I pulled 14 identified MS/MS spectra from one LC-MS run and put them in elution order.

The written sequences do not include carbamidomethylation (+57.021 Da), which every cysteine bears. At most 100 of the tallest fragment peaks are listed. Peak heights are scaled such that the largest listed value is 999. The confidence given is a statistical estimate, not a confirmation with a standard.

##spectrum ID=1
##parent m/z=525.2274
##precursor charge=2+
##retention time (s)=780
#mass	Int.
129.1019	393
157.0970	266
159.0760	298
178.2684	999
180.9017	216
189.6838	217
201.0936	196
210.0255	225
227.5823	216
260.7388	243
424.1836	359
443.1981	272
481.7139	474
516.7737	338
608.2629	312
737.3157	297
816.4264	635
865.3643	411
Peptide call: SPQECCLR, high
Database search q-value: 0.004
Peak assignments: 481.7139 = y(7)++, 865.3643 = y(6), 424.1836 = b(4)-H2O, 608.2629 = y(4), 737.3157 = y(5), 157.0970 = a(2)

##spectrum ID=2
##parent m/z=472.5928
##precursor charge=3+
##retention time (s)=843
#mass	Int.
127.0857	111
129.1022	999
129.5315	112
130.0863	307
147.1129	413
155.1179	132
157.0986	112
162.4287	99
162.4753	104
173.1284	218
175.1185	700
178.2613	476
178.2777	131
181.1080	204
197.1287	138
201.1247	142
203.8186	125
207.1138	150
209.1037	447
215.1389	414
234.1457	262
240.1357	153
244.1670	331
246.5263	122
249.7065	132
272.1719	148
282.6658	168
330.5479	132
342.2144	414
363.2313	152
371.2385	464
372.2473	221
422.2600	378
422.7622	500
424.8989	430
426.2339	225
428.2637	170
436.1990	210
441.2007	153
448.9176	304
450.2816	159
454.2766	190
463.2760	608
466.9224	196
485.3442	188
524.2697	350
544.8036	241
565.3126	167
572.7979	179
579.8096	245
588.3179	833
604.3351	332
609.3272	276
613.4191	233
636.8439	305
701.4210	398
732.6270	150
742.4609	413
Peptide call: AHKLDNKDLFSK, high
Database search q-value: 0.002
Peak assignments: 129.1022 = y(1)-H2O, 209.1037 = b(2), 147.1129 = y(1), 604.3351 = y(10)++, 130.0863 = y(1)-NH3, 448.9176 = y(11)+++, 609.3272 = y(5), 234.1457 = y(2), 426.2339 = y(7)++, 181.1080 = a(2), 466.9224 = parent-NH3+++, 565.3126 = b(5), 450.2816 = b(4)

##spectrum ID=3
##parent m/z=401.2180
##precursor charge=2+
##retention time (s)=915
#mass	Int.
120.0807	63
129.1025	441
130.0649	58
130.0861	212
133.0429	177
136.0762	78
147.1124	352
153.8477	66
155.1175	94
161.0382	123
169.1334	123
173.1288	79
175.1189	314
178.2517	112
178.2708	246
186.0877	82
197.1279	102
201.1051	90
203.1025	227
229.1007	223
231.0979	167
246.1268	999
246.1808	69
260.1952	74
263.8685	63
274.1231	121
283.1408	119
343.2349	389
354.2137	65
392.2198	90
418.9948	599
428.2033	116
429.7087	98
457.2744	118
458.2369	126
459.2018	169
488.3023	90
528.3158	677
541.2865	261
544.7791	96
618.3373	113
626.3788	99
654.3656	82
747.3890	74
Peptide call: CIANPVK, high
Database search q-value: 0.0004
Peak assignments: 246.1268 = a(2), 528.3158 = y(5), 129.1025 = y(1)-H2O, 343.2349 = y(3), 147.1124 = y(1), 130.0861 = y(1)-NH3, 133.0429 = a(1), 459.2018 = b(4), 169.1334 = int PV-CO, 274.1231 = b(2), 283.1408 = int ANP, 457.2744 = y(4), 197.1279 = int PV, 392.2198 = parent-H2O++, 186.0877 = int AN, 246.1808 = y(2)

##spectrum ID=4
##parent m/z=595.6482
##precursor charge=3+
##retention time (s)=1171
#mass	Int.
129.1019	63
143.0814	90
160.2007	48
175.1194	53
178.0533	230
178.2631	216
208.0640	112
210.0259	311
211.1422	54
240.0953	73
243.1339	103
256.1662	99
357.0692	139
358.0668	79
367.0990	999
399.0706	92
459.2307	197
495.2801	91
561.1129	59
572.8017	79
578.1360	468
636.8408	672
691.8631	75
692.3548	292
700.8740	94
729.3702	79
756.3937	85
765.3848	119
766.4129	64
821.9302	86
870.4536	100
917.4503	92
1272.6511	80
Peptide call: AALEQPCEGSLTRPKK, fairly high
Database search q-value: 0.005
Peak assignments: 636.8408 = y(11)++, 692.3548 = y(12)-NH3++, 765.3848 = y(13)++, 256.1662 = b(3), 700.8740 = y(12)++, 143.0814 = b(2), 821.9302 = y(14)++, 756.3937 = y(13)-H2O++, 1272.6511 = y(11), 691.8631 = y(12)-H2O++, 129.1019 = y(1)-H2O

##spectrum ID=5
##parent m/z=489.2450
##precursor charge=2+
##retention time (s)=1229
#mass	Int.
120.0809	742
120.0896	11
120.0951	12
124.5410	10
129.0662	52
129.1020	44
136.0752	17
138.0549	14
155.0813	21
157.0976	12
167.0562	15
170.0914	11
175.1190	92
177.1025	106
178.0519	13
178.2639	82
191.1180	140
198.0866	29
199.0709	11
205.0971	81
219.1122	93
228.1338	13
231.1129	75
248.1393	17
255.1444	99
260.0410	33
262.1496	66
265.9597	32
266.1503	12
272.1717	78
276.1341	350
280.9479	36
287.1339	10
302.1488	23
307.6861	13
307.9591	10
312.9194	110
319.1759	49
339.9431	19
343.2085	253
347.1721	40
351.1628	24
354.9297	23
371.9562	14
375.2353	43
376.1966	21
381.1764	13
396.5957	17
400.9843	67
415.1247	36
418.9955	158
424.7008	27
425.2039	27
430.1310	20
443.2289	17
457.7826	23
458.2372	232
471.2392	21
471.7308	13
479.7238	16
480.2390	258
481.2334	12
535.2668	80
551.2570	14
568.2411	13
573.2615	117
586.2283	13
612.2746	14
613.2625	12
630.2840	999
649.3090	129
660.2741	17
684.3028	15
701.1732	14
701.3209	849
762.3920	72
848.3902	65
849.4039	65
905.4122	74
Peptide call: QSLNCLSR, fairly high
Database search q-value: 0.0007
Peak assignments: 480.2390 = parent-H2O++, 649.3090 = y(5), 175.1190 = y(1), 535.2668 = y(4), 762.3920 = y(6), 262.1496 = y(2), 375.2353 = y(3), 198.0866 = b(2)-H2O, 443.2289 = b(4), 586.2283 = b(5)-NH3, 199.0709 = b(2)-NH3

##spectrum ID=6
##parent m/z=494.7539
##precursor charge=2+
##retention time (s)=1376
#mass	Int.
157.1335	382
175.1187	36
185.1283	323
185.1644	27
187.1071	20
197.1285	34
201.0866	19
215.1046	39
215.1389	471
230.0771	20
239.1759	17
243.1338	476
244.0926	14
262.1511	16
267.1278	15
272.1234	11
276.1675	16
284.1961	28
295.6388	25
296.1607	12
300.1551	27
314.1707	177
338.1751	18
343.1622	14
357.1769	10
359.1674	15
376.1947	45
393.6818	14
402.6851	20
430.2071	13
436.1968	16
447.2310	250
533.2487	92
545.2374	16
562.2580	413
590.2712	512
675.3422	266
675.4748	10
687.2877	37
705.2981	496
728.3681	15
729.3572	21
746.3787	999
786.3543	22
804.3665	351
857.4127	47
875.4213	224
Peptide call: LEALDANSR, high
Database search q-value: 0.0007
Peak assignments: 746.3787 = y(7), 243.1338 = b(2), 215.1389 = a(2), 562.2580 = y(5), 675.3422 = y(6), 447.2310 = y(4), 875.4213 = y(8), 314.1707 = b(3), 857.4127 = y(8)-H2O, 376.1947 = y(3), 175.1187 = y(1), 300.1551 = int ALD, 729.3572 = y(7)-NH3, 201.0866 = int EA, 338.1751 = y(6)++, 262.1511 = y(2), 359.1674 = y(3)-NH3, 728.3681 = y(7)-H2O, 430.2071 = y(4)-NH3, 296.1607 = b(3)-H2O
Likely also present: ALVDGPCTR [z=2] - 185.1283 = b(2), 276.1675 = y(2), 284.1961 = b(3), 436.1968 = y(3), 533.2487 = y(4), 590.2712 = y(5), 705.2981 = y(6), 804.3665 = y(7)

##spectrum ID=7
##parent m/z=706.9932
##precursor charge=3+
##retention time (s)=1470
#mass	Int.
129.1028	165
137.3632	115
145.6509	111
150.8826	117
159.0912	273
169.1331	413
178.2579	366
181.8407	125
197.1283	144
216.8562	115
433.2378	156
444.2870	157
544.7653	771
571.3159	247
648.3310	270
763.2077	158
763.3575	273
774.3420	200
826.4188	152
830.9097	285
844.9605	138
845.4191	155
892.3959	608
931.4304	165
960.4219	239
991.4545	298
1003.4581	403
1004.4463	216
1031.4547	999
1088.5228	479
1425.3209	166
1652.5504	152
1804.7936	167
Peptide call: WASSREDAGAPVEDSQGQTK, fairly high
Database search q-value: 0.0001
Peak assignments: 1031.4547 = b(10), 544.7653 = y(10)++, 892.3959 = y(8), 1088.5228 = y(10), 169.1331 = int PV-CO, 1003.4581 = a(10), 763.3575 = y(7), 159.0912 = imm. W, 648.3310 = y(6), 960.4219 = b(9), 931.4304 = y(18)++, 129.1028 = y(1)-H2O, 433.2378 = y(4), 197.1283 = int PV

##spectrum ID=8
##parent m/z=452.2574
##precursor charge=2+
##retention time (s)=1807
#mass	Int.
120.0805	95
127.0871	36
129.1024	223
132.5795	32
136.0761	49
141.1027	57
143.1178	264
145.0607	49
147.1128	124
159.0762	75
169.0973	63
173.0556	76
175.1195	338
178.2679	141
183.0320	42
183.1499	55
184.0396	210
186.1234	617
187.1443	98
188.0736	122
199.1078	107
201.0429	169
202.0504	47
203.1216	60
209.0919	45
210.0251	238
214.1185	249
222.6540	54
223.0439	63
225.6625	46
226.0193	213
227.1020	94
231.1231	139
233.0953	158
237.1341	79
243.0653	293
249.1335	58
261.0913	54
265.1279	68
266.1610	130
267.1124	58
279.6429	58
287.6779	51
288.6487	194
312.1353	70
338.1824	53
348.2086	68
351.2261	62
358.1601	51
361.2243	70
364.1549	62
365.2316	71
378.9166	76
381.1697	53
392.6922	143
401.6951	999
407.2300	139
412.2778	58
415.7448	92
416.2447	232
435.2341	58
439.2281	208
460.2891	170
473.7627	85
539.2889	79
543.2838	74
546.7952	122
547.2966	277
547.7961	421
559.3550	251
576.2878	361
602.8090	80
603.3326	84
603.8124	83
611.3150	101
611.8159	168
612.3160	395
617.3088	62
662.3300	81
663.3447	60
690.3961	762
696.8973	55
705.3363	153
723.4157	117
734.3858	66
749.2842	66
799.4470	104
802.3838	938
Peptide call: NVMVVVSR, high
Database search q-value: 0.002
Peak assignments: 690.3961 = y(6), 186.1234 = a(2), 175.1195 = y(1), 559.3550 = y(5), 214.1185 = b(2), 460.2891 = y(4), 361.2243 = y(3)
Likely also present: KHVLSGTLGIPEHTYR [z=4] - 266.1610 = b(2), 338.1824 = y(2), 365.2316 = b(3), 439.2281 = y(3), 576.2878 = y(4), 705.3363 = y(5), 723.4157 = b(7), 802.3838 = y(6)

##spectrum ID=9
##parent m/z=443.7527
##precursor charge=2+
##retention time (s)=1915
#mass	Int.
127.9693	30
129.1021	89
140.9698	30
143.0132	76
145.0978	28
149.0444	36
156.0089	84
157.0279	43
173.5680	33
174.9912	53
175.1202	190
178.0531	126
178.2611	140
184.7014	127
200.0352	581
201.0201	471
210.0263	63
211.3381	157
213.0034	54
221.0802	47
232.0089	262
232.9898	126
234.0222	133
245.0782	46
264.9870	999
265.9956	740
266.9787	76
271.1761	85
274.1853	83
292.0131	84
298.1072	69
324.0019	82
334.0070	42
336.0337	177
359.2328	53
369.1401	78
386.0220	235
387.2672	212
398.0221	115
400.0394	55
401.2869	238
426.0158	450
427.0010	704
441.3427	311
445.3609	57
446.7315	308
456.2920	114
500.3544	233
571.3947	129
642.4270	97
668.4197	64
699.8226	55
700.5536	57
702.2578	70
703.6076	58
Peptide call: EDAAILVR, fairly high
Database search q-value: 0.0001
Peak assignments: 500.3544 = y(4), 387.2672 = y(3), 175.1202 = y(1), 571.3947 = y(5), 642.4270 = y(6), 274.1853 = y(2), 369.1401 = b(4)-H2O, 298.1072 = b(3)-H2O, 245.0782 = b(2)

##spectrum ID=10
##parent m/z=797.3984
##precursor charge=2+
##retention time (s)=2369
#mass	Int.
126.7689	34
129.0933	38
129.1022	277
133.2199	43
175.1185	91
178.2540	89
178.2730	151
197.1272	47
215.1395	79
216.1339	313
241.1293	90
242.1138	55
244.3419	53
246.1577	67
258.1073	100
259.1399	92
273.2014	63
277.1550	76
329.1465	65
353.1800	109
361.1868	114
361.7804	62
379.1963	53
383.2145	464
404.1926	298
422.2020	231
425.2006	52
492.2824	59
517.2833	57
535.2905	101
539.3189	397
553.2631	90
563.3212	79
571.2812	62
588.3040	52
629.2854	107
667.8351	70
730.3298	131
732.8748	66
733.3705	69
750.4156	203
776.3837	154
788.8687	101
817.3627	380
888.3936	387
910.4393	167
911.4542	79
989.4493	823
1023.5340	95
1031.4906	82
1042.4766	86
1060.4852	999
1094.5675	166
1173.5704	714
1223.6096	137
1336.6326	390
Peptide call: ELQEALCPNPPPTK, high
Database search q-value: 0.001
Peak assignments: 539.3189 = y(5), 129.1022 = y(1)-H2O, 750.4156 = y(7), 910.4393 = y(8), 1094.5675 = y(10), 1223.6096 = y(11), 353.1800 = b(3)-H2O, 1023.5340 = y(9), 553.2631 = b(5)-H2O, 215.1395 = a(2), 667.8351 = y(12)-NH3++, 733.3705 = y(13)++ 13C, 732.8748 = y(13)++, 571.2812 = b(5)

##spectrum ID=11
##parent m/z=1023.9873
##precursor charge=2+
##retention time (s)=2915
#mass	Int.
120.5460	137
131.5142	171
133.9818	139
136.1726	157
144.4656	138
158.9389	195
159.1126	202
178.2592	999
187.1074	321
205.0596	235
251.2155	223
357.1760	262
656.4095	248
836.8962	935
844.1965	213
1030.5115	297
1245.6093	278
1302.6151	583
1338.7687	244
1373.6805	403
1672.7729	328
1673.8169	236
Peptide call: SVSTPSDAGSQDSGDLGPLTR, fairly high
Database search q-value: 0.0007
Peak assignments: 836.8962 = y(17)++, 1302.6151 = y(13), 1373.6805 = y(14), 1672.7729 = y(17), 187.1074 = b(2), 1030.5115 = y(10), 1245.6093 = y(12), 357.1760 = b(4)-H2O, 656.4095 = y(6), 159.1126 = a(2)

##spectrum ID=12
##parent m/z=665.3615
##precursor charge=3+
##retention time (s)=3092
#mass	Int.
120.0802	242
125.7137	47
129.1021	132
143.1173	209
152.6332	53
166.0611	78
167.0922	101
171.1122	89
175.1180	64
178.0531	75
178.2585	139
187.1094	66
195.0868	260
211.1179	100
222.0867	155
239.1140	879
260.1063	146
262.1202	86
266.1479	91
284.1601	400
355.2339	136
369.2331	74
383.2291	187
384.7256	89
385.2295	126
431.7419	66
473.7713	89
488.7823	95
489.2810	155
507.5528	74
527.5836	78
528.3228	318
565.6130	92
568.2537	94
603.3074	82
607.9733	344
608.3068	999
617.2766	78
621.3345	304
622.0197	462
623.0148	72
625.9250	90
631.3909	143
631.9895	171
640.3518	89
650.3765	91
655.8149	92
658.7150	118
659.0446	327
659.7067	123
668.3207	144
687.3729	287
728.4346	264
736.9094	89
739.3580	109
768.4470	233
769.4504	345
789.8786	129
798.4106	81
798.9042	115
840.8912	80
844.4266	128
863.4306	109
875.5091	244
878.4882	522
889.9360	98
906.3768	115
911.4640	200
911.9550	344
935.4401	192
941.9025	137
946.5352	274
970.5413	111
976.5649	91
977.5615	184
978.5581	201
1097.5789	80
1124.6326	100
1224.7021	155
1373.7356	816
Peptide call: THPSVVPGCIAFSLPQRK, fairly high
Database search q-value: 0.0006
Peak assignments: 239.1140 = b(2), 1373.7356 = y(12), 878.4882 = y(16)++, 284.1601 = int PSV, 528.3228 = y(4), 621.3345 = b(6), 687.3729 = y(12)++, 946.5352 = y(8), 728.4346 = y(6), 875.5091 = y(7), 120.0802 = imm. F, 935.4401 = b(9), 383.2291 = int PSVV, 668.3207 = b(13)-H2O++, 129.1021 = y(1)-H2O, 211.1179 = a(2), 266.1479 = int PSV-H2O, 736.9094 = y(13)++, 473.7713 = y(8)++

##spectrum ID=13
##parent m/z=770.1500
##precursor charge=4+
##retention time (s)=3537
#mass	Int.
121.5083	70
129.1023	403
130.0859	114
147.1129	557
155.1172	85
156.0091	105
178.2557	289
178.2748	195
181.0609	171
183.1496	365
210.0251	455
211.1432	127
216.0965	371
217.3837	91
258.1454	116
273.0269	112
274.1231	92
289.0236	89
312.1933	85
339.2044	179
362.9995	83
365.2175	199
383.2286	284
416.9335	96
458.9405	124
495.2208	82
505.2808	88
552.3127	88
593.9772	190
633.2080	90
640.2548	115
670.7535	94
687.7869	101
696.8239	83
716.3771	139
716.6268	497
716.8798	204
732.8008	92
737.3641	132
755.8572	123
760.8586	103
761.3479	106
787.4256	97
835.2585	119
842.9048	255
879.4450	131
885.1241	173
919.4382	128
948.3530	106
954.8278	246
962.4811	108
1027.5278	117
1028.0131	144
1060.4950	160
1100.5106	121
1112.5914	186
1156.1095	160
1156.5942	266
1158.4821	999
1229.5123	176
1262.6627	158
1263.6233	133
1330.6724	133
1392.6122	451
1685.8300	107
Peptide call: SQPLQNVSAVLQKPNPLYHQNTDMVQK, fairly high
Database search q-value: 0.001
Peak assignments: 147.1129 = y(1), 129.1023 = y(1)-H2O, 216.0965 = b(2), 842.9048 = y(14)++, 954.8278 = y(25)+++, 1112.5914 = y(19)++, 339.2044 = int QPL, 1156.1095 = y(20)++, 1262.6627 = y(22)++, 716.3771 = y(25)++++, 737.3641 = y(12)++, 1100.5106 = y(9), 1027.5278 = y(17)++, 258.1454 = y(2)-NH3, 130.0859 = y(1)-NH3, 962.4811 = y(16)-NH3++, 505.2808 = y(4), 552.3127 = int PLQNV

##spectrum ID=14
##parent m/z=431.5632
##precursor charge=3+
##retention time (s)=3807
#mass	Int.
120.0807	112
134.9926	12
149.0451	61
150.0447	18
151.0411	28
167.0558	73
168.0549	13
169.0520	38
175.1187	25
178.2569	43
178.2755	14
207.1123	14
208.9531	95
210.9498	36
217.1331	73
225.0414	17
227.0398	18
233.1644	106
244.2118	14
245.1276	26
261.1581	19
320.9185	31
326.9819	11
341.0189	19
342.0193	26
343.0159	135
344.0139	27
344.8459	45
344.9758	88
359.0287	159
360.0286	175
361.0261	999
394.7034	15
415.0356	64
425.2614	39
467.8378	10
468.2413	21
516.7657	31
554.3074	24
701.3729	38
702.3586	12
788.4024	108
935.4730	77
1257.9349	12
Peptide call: FLPFSFEHIR, high
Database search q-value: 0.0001
Peak assignments: 120.0807 = imm. F, 788.4024 = y(6), 233.1644 = a(2), 935.4730 = y(7), 344.8459 = y(8)+++, 425.2614 = y(3), 701.3729 = y(5), 516.7657 = y(8)++, 175.1187 = y(1), 554.3074 = y(4), 468.2413 = y(7)++, 261.1581 = b(2), 394.7034 = y(6)++

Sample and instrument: Species: Mus musculus. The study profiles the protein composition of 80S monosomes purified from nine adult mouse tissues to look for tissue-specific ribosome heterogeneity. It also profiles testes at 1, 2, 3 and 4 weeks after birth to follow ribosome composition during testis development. Conditions of this sample: material: brain; time: adult; extract: 80S ribosome (monosome) proteins. Protease used: trypsin. Instrument: Orbitrap Fusion Lumos, HCD.